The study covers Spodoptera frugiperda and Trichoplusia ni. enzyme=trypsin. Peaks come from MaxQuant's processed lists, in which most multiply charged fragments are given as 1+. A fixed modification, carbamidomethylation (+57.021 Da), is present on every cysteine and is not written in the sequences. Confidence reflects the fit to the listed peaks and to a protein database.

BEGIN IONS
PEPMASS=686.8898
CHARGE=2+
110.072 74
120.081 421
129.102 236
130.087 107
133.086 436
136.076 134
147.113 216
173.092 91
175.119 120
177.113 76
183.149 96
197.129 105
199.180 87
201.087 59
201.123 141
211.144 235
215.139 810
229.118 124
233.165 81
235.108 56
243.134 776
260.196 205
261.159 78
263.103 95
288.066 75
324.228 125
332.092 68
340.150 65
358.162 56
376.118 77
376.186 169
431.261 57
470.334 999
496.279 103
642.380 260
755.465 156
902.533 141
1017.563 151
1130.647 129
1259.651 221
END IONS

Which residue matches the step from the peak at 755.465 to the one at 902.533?
They sit 147.068 apart, and that matches phenylalanine (F) (residue mass 147.068).

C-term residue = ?
Lysine, written K.

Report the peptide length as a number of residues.
Length: 12 residues.

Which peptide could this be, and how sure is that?
LELDFLGDPLLK (prob. 99%)

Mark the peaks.
120.081 -> Imm-F, 129.102 -> y1-H2O, 130.087 -> y1-NH3, 147.113 -> y1, 183.149 -> int(PL-CO), 201.123 -> int(LD-CO), 211.144 -> int(PL), 215.139 -> a2, 229.118 -> int(LD), 233.165 -> int(FL-CO), 235.108 -> int(DF-CO), 243.134 -> b2, 260.196 -> y2, 261.159 -> int(FL), 263.103 -> int(DF), 324.228 -> int(PLL), 340.150 -> int(ELD-H2O), 358.162 -> int(ELD), 376.186 -> int(LDF), 470.334 -> y4, 642.380 -> y6, 755.465 -> y7, 902.533 -> y8, 1017.563 -> y9, 1130.647 -> y10

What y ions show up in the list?
y1, y2, y4, y6, y7, y8, y9 and y10.

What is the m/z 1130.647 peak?
m/z 1130.647 is identified as y10, representing the last 10 residues (LDFLGDPLLK), charge 1+.

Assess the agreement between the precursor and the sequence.
Expected m/z 686.8898; deviation +0.1 ppm.